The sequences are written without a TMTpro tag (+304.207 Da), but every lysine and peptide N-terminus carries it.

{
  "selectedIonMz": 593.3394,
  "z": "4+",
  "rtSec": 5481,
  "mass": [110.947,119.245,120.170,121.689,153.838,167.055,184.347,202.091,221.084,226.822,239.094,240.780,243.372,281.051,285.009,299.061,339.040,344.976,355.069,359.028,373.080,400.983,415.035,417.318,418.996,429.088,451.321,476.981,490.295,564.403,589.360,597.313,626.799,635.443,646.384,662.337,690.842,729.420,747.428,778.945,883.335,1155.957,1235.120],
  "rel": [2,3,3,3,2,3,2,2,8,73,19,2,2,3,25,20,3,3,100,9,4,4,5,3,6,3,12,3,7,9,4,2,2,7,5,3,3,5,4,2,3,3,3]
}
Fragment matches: 451.321 y1, 490.295 b3, 564.403 y2, 589.360 b4, 635.443 y3, 646.384 b5, 729.420 b6-18, 747.428 b6
Sequence: GGAVGTLMSNMGLELALK (90%)
Modifications: only the fixed ones; Chemical formula: C91[13C]14H182N22[15N]4O30S2; Calculated mass: 2369.3308 Da; Mass error: -1.0 ppm; Explained intensity: 14%; Bonds covered: 7 of 17; Observed mass: 2369.328 Da

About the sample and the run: Protease used: trypsin. Measurements were performed with Orbitrap Fusion Lumos as the instrument.